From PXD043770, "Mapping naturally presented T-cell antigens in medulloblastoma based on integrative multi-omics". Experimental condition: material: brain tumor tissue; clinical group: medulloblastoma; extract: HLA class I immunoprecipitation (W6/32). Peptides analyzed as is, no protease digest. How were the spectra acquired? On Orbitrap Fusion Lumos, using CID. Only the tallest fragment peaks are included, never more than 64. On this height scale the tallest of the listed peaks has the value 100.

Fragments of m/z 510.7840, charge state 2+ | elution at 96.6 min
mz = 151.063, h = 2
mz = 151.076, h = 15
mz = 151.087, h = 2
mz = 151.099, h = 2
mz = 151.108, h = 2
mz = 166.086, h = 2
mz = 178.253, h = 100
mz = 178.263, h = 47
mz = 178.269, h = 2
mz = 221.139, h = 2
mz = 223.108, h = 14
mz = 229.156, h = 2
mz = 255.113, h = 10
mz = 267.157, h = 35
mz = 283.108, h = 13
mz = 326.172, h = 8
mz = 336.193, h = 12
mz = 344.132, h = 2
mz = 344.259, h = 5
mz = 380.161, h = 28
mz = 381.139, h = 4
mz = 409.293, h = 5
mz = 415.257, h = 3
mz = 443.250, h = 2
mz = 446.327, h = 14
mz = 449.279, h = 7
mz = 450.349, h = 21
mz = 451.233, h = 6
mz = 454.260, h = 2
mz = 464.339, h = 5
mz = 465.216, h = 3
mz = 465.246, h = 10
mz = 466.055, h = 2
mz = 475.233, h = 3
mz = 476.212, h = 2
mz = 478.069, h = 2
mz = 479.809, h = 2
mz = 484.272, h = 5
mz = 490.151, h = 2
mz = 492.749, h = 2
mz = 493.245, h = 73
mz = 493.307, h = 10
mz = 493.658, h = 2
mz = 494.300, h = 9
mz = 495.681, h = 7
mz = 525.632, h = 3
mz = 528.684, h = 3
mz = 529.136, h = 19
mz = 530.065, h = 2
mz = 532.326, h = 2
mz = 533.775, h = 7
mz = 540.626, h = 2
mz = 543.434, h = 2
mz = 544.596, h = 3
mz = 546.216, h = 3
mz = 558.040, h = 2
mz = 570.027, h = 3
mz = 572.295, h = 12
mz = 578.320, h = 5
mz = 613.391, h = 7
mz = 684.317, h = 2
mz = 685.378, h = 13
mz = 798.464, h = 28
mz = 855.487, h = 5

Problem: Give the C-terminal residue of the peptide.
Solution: That is phenylalanine (F).

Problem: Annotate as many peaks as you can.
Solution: 166.086 y1 +F; 223.108 y2 +G; 336.193 y3 +I; 449.279 y4 +L; 578.320 y5 +E; 443.250 b4; 572.295 b5 +E; 685.378 b6 +L; 798.464 b7 +I; 855.487 b8 +G; 326.172 b3-H2O; 415.257 a4

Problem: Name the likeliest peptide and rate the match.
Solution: ETIVELIGF
Certainty: very strong

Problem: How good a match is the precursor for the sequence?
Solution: Error -0.5 ppm vs. calculated m/z 510.7842.

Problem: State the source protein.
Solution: Intermembrane lipid transfer protein VPS13D (VPS13D, Q5THJ4), residues 1117 to 1125.

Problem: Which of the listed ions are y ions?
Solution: y1, y2, y3, y4 and y5.

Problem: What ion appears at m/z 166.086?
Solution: m/z 166.086 corresponds to y1, i.e. the last residue (F), charge 1+.